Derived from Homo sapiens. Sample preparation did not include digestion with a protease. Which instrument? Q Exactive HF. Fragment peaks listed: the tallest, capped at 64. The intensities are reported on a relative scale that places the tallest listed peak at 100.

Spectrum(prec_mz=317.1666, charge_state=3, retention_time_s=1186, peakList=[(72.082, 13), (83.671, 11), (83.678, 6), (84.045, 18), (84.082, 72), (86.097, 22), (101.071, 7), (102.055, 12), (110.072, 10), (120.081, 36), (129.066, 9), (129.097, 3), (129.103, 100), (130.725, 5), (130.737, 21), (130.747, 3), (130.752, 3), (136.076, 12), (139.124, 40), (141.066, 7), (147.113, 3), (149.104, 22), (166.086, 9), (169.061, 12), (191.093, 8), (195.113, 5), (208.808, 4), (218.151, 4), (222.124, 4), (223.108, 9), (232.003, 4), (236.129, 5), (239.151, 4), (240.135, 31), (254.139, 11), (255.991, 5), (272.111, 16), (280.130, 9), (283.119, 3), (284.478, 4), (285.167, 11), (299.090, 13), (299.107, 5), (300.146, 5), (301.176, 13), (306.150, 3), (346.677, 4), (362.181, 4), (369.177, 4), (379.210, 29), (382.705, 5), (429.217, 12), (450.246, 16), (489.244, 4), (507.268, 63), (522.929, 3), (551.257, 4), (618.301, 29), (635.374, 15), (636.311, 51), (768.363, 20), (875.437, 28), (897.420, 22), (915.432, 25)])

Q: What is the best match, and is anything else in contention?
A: GQKEGARGF
Certainty: very strong, 99%

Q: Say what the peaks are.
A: 84.045: immonium E-H2O, 84.082: immonium K-NH3, 101.071: immonium Q, 102.055: immonium E, 120.081: immonium F, 166.086: y1, 169.061: b2-NH3, 223.108: y2, 254.139: y5^2, 285.167: GAR internal, 362.181: y3-NH3, 379.210: y3, 382.705: y7^2, 450.246: y4, 507.268: y5, 618.301: y6-H2O, 636.311: y6, 875.437: y8-NH3

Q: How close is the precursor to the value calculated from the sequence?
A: A theoretical m/z of 317.1665 puts the error at +0.3 ppm.

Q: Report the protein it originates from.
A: Insulin-degrading enzyme (IDE, P14735), residues 362 to 370.

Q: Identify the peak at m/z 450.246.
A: Peak m/z 450.246 -> y4: the last 4 residues (ARGF), charge 1+.